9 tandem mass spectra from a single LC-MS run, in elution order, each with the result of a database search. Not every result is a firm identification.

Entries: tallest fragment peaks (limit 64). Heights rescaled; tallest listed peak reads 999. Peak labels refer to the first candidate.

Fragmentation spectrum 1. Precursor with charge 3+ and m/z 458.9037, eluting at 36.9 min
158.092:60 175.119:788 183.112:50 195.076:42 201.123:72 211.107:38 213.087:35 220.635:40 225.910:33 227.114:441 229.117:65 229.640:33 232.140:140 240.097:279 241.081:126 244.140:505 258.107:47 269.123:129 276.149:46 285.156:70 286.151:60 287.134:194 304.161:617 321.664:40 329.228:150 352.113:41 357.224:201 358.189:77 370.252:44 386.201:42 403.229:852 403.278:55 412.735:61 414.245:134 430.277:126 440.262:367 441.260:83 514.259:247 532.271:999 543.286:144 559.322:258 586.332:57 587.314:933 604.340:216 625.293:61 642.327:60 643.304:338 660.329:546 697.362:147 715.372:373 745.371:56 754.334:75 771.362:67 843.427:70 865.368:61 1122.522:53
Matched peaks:
175.12  y1 +R
304.16  y2 +E
403.23  y3 +V
532.27  y4 +E
660.33  y5 +Q
244.14  b2 +SR
357.22  b3 +I
229.64  b4^2 +T
587.31  b5 +Q(deam)
715.37  b6 +Q
358.19  b6^2
843.43  b7 +Q
158.09  y1-NH3
286.15  y2-H2O
287.13  y2-NH3
386.20  y3-NH3
514.26  y4-H2O
643.30  y5-NH3
321.66  y5-H2O^2
771.36  y6-NH3
227.11  b2-NH3
440.26  b4-H2O
220.64  b4-H2O^2
285.16  b5-H2O^2
697.36  b6-H2O
329.23  a3
559.32  a5
201.12  int(EV-CO)
211.11  int(EV-H2O)
229.12  int(EV)
258.11  int(Q(deam)Q)
Possible identities:
1) SRITQ(deam)QQEVER (prob. 0.85)
2) SRITQQ(deam)QEVER (prob. 0.15)
Molecular formula: C55H95N19O22 | Calculated monoisotopic mass: 1373.6899 Da | Order taken from the database: S1-R2

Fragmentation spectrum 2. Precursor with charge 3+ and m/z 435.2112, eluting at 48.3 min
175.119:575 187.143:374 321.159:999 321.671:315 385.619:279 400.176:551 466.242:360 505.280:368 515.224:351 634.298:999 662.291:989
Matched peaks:
321.16  y2 +C(pam)K
505.28  y4 +AL
321.67  y5^2 +H
515.22  b4
662.29  b5 +F
400.18  b6^2 +H
634.30  a5
Possible identities:
1) ERDNFHALC(pam)K (prob. 0.40)

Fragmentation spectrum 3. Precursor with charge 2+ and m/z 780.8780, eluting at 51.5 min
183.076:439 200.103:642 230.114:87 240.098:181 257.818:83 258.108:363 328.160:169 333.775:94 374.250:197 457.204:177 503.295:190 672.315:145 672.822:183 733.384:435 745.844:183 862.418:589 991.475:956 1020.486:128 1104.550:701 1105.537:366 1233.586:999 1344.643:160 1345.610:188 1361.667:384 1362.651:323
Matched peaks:
733.38  y6
862.42  y7 +E
991.48  y8 +E
1104.55  y9 +L
1233.59  y10 +E
1361.67  y11 +Q
200.10  b2 +AQ
328.16  b3 +Q
457.20  b4 +E
1344.64  y11-NH3
672.32  y11-H2O^2
672.82  y11-NH3^2
183.08  b2-NH3
230.11  int(QE-CO)
240.10  int(QE-H2O)
258.11  int(QE)
Possible identities:
1) AQQELEEAED(me)RTK (prob. 0.35)
2) AQQELEEAEDR(me)TK (prob. 0.25)
3) AQQELEEAE(me)DRTK (prob. 0.25)

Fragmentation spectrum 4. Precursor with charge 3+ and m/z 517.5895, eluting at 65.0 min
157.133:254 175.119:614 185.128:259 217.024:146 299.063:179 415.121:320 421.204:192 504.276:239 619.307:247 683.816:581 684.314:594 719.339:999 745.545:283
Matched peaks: no ion series assigned
Possible identities: no reliable match

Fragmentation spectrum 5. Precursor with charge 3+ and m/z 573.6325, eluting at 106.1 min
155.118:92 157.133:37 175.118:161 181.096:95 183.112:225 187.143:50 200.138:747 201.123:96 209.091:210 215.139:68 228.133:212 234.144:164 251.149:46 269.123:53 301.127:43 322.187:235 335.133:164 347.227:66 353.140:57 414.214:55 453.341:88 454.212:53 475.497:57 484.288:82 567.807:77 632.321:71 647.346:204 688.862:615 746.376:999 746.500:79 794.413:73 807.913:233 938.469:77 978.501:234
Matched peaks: no ion series assigned
Possible identities: no peptide assigned

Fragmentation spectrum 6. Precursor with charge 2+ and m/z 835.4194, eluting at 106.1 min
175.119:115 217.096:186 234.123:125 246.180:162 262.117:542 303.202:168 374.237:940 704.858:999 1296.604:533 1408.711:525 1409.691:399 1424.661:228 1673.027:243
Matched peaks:
246.18  y2 +VK
303.20  y3 +G
374.24  y4 +A
1408.71  y13
704.86  y13^2
262.12  b2 +FN
1296.60  b11
1424.66  b13 +AG
234.12  a2
Possible identities:
1) FNP(ox)TFYRAPADAGVK (prob. 0.20)
2) FNPTFYRAP(ox)ADAGVK (prob. 0.20)

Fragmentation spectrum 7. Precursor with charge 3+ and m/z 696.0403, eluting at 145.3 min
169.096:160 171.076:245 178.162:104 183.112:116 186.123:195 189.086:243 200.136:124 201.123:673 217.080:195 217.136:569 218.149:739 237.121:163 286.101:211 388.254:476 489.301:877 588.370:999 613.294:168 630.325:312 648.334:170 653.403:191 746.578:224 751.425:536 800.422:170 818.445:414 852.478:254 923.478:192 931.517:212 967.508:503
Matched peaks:
218.15  y2 +AK
388.25  y4 +GL
489.30  y5 +T
588.37  y6 +V
751.43  y7 +Y
852.48  y8 +T
967.51  y9 +D
648.33  b5
818.45  b7 +LG
931.52  b8 +I
201.12  y2-NH3
630.33  b5-H2O
800.42  b7-H2O
171.08  int(ST-H2O)
189.09  int(ST)
217.08  int(TD)
Possible identities:
1) (cam)-EVYKALGISTDTYVTGLAK (prob. 0.45)
2) E(cam)VYKALGISTDTYVTGLAK (prob. 0.15)
3) EVYK(cam)ALGISTDTYVTGLAK (prob. 0.10)

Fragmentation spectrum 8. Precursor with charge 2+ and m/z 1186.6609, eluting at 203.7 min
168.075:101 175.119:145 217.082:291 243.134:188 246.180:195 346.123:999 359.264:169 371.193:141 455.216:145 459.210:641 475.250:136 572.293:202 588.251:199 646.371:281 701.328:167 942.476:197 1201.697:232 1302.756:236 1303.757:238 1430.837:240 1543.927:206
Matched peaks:
246.18  y2 +VK
359.26  y3 +L
646.37  y6 +ASE
1302.76  y12
1430.84  y13 +K
1543.93  y14 +L
217.08  b2 +TD
346.12  b3 +E
459.21  b4 +I
572.29  b5 +L
701.33  b6 +E
942.48  b8 +QL
243.13  int(EI)
371.19  int(LEQ)
1303.76  y12+i
Possible identities:
1) TDEILEQLKSLSLLE(me)ASELVK (prob. 0.65)
2) TDEILEQLK(me)SLSLLEASELVK (prob. 0.10)
3) TDEILEQLKSLSLLEASE(me)LVK (prob. 0.05)

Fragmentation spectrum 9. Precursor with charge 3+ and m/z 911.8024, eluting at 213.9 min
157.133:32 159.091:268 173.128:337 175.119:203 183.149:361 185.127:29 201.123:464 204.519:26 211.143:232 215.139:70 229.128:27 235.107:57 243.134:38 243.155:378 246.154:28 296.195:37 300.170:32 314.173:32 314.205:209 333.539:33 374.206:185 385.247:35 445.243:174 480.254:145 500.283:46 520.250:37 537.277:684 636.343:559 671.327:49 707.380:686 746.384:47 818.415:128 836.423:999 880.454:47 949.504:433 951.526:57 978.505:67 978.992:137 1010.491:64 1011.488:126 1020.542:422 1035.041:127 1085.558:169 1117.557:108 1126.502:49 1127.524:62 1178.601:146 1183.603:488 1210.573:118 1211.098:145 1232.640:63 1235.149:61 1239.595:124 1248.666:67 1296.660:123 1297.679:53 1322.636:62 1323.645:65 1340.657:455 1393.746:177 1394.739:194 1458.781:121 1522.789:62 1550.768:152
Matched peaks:
175.12  y1 +R
246.15  y2 +A
480.25  y4 +SF
537.28  y5 +G
636.34  y6 +V
707.38  y7 +A
836.42  y8 +E
949.50  y9 +I
1020.54  y10 +A
1183.60  y11 +Y
1393.75  y13 +PI
1010.49  y18^2
1117.56  y20^2 +TL
201.12  b2 +SL
314.21  b3 +I
500.28  b4 +W
1126.50  b9
1239.60  b10 +L
1340.66  b11 +T
1550.77  b13 +PI
229.13  y2-NH3
520.25  y5-NH3
818.42  y8-H2O
1085.56  y20-CH4SO^2
296.20  b3-H2O
1322.64  b11-H2O
173.13  a2
1522.79  a13
157.13  int(AI-CO)
183.15  int(PI-CO)
185.13  int(AI)
211.14  int(PI)
215.14  int(TL)
235.11  int(YA)
243.13  int(IE)
300.17  int(IW)
374.21  int(PIY)
445.24  int(PIYA)
159.09  imm W
1323.65  b11-H2O+i
1394.74  y13+i
Possible identities:
1) SLIWTLNM(ox)ELTPIYAIEAVGSFAR and a sodium ion in place of a proton (+21.982 Da), position not fixed by the fragments (prob. 0.90)

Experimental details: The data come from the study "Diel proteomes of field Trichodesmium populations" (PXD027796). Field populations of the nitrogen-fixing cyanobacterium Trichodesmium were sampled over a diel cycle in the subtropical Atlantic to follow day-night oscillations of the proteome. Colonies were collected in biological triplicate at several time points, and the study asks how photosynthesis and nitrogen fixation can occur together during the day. Experimental condition: organism: Trichodesmium; material: colonies of mixed morphology; setting: open ocean surface, subtropical Atlantic; extract: SDS protein extract, tryptic digest. Proteolysis was carried out with trypsin. Recorded on Q Exactive HF.